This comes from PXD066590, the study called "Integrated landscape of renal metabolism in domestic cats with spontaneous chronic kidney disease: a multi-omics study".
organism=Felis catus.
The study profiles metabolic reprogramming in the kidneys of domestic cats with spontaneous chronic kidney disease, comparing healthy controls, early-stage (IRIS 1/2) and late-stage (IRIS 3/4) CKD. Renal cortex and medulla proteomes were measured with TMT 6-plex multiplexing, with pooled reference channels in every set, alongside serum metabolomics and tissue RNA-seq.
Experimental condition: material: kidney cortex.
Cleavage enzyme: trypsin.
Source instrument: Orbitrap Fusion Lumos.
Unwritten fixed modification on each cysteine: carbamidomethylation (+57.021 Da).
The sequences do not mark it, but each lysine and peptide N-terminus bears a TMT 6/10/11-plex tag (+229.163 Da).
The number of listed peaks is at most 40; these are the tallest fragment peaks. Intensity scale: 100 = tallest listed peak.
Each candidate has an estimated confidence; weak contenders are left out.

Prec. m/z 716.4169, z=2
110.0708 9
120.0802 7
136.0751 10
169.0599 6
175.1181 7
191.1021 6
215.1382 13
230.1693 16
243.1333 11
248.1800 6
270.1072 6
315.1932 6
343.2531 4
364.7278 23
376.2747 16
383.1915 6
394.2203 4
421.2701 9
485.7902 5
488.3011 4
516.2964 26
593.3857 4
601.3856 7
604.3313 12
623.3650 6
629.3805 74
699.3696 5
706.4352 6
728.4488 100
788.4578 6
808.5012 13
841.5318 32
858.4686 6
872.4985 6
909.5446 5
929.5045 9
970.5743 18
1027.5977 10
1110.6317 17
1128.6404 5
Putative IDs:
* GGTAIVLEGTLTA (prob. 0.99)
PTMs: only the fixed ones
From protein: Phenazine biosynthesis like protein domain containing (PBLD, A0ABI7ZBV2)
Location: 276-288
Ions assigned:
ion	m/z
b6	728.4488
b5	629.3805
b7	841.5318
b4	516.2964
b8	970.5743
b10-H2O	1110.6317
whole tag	230.1693
TL internal	215.1382
LE internal	243.1333
b9	1027.5977
a5	601.3856
y2	191.1021
b10	1128.6404
a4	488.3011